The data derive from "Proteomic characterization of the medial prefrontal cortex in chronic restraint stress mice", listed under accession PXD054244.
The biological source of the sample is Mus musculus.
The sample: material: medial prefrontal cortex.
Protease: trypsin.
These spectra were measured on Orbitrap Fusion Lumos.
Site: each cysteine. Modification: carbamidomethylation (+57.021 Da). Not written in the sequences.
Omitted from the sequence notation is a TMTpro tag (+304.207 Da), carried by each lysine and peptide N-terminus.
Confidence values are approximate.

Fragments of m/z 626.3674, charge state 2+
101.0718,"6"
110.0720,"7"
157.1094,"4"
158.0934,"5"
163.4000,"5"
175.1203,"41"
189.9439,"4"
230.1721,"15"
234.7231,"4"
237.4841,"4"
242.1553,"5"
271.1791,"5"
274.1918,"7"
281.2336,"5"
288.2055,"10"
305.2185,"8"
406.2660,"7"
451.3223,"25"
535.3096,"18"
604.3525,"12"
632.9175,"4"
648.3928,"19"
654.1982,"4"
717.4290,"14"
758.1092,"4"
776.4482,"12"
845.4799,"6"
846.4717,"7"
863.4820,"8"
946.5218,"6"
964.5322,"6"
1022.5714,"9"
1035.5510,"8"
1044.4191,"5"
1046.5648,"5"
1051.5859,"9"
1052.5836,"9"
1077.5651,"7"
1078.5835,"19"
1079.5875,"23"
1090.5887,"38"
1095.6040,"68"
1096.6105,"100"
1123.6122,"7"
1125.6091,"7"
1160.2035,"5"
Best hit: TELQSTLR [0.99]
Chemical formula: C47[13C]7H95N13[15N]2O18
Matched intensity: 32%
Bond coverage: 7 of 7
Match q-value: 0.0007
Protein match: Oxysterol-binding protein 1 (Osbp, Q3B7Z2)
Organism: Mus musculus
Precursor neutral mass: 1250.720 Da
Stretches of unproven order: none
Interpreted peaks: 175.1203 (y1+); 288.2055 (y2+); 604.3525 (y5+); 717.4290 (y6+); 846.4717 (y7+); 406.2660 (b1+); 535.3096 (b2+); 648.3928 (b3+); 776.4482 (b4+); 863.4820 (b5+); 964.5322 (b6+); 157.1094 (y1-H2O+); 158.0934 (y1-NH3+); 271.1791 (y2-NH3+); 845.4799 (b5-H2O+); 946.5218 (b6-H2O+); 101.0718 (immonium Q); 305.2185 (tag ion)